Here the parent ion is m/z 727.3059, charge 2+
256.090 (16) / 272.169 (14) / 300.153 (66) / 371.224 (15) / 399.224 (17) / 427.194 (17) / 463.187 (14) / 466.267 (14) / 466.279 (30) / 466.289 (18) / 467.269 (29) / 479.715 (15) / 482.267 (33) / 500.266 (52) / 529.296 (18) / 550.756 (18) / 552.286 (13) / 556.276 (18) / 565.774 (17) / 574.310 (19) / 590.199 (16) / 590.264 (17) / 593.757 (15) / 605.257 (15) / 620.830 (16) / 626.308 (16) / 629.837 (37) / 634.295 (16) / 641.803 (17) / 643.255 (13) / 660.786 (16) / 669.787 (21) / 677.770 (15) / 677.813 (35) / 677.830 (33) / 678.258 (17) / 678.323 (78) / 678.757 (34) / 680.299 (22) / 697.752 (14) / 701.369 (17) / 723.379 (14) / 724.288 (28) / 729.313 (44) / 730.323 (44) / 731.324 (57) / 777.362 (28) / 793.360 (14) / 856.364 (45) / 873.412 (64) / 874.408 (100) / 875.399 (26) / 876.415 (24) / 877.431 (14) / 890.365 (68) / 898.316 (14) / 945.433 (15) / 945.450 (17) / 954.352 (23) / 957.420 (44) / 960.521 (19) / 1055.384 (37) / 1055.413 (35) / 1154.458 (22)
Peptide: LGEVTGS[+79.9663]PS[+79.9663]PPPR (high, 99%)
Molecular formula: C56H94N16O25P2; Mass error: -5.4 ppm; Bond coverage: 6 of 12; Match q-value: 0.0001; Precursor neutral mass: 1452.597 Da; Order not shown by the fragments: L1-E3, G6-S7, P8-S9, P12-R13
What each peak is:
272.169 y2
300.153 b3
371.224 a4
399.224 b4
466.279 y4
482.267 b5-H2O
500.266 b5
626.308 b7-H3PO4
678.323 precursor-H3PO4++
723.379 b8-H3PO4
724.288 b7
730.323 y6
856.364 y8-H3PO4
890.365 b9-H3PO4
954.352 y8
957.420 y9-H3PO4
1055.384 y9
1154.458 y10

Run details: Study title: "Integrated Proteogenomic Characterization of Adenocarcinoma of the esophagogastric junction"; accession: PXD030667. The sample was sourced from Homo sapiens. Peptides were produced with trypsin as the protease. MS used: autoflex.